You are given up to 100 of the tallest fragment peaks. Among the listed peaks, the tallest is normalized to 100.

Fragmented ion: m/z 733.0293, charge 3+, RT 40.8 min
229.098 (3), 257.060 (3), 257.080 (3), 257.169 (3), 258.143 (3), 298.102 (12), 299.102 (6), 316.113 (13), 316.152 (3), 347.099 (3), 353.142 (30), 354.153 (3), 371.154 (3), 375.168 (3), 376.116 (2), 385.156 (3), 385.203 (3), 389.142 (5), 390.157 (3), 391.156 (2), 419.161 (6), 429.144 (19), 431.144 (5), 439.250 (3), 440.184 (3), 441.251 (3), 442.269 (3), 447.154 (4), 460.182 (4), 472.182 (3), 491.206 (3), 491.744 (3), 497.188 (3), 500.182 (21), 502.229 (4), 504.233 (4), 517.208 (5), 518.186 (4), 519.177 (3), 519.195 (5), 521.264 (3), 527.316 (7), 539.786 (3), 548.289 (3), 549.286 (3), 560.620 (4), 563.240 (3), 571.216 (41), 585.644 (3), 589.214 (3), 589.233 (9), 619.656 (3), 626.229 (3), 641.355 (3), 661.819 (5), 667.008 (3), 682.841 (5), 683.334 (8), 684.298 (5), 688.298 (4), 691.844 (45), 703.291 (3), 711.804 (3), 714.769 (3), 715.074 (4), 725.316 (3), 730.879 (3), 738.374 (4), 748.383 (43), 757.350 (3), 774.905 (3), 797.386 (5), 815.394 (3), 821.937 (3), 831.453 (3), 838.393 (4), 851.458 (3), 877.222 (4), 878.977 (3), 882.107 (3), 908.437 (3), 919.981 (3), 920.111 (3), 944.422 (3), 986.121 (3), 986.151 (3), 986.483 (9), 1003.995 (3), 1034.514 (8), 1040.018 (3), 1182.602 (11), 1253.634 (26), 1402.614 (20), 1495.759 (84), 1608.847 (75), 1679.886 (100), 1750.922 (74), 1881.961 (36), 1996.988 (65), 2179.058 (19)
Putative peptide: EADMAALIEASLGAHGDRVDR (99%)
Formula: C90H149N29O33S
Calculated monoisotopic mass: 2196.0593 Da
Bond coverage: 12 of 20
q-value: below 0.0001
Protein: histidine kinase (CCNA_03003, A0A0H3CB64)
Location: 420-440
Species: Caulobacter vibrioides
Measured neutral mass: 2196.066 Da
Matched peaks:
y16: 1679.886
y14: 1495.759
y15: 1608.847
y17: 1750.922
y19: 1996.988
y13^2: 691.844
y14^2: 748.383
b6-H2O: 571.216
y18: 1881.961
y12: 1253.634
b5-H2O: 500.182
b4-H2O: 429.144
b3: 316.113
b3-H2O: 298.102
y11: 1182.602
b6: 589.233
y20^2: 1034.514
y13-NH3^2: 683.334
a4: 419.161
b7-H2O: 684.298
b8-H2O: 797.386
y13-H2O^2: 682.841
b5: 518.186
b4: 447.154
y9^2: 491.744
b8: 815.394
y8-NH3: 908.437
int(SLG): 258.143
y10^2: 548.289

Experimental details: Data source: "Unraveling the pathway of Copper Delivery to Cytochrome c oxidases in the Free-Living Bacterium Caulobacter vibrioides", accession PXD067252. In terms of species, the sample is from Caulobacter vibrioides NA1000. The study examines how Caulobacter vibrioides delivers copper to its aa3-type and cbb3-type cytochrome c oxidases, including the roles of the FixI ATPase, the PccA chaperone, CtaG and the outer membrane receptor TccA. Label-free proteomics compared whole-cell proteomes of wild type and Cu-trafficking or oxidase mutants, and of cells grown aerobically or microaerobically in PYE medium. Sample conditions: strain: NA1000; material: whole cells. Digestion was done with trypsin. The instrument in this experiment was timsTOF Pro.